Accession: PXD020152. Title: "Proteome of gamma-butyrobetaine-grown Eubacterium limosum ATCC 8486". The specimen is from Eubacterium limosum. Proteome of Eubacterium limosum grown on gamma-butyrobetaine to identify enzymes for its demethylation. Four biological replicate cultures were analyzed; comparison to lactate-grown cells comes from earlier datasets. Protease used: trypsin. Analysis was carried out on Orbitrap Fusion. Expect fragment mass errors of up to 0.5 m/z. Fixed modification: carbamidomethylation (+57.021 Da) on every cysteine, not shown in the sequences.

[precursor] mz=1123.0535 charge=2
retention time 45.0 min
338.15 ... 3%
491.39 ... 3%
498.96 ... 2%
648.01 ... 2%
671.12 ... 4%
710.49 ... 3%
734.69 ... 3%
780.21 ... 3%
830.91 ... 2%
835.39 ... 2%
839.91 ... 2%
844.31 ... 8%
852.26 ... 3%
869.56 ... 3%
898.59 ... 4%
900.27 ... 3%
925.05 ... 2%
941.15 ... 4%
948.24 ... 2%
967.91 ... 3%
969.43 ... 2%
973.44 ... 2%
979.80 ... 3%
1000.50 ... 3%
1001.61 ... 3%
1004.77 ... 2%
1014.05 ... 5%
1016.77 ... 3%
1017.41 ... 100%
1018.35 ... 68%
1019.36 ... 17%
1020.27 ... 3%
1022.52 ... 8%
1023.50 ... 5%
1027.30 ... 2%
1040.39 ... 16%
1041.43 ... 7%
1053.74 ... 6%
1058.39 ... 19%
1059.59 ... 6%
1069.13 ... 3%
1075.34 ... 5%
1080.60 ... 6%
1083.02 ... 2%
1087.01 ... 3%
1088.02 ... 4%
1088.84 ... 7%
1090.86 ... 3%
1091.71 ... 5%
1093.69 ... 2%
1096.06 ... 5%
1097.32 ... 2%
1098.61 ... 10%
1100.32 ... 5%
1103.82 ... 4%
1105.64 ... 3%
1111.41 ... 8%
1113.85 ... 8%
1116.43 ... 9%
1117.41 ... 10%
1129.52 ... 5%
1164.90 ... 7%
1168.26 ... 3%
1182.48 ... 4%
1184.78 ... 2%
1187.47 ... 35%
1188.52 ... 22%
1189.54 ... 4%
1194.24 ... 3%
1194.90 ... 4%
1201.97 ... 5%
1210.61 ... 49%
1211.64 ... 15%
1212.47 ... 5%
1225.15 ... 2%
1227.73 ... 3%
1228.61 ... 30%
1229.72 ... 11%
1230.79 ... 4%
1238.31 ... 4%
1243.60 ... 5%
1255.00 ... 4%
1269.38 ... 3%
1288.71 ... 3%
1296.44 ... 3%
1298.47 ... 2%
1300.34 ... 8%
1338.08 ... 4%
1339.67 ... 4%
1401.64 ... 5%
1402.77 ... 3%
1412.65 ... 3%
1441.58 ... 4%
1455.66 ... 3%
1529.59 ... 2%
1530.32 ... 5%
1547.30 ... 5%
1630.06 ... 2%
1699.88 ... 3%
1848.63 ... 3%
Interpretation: SLAELSDGATIAVPNDTTNEAR
Estimated confidence: 90%
Could also be: none
Molecular formula: C92H153N27O38 | Bond coverage: 5 of 21 | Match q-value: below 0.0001 | Order not shown by the fragments: S1-D7, G8-A9, T10-I11, P14-R22
Assignments: 844.31 = b9, 1017.41 = y9, 1018.35 = y9 13C, 1040.39 = b11-H2O, 1041.43 = b11-H2O 13C, 1058.39 = b11, 1059.59 = b11 13C, 1111.41 = b12-H2O, 1116.43 = y10, 1129.52 = b12, 1187.47 = y11, 1188.52 = y11 13C, 1210.61 = b13-H2O, 1211.64 = b13-H2O 13C, 1228.61 = b13, 1229.72 = b13 13C, 1401.64 = y13, 1402.77 = y13 13C, 1455.66 = y14-NH3, 1529.59 = y15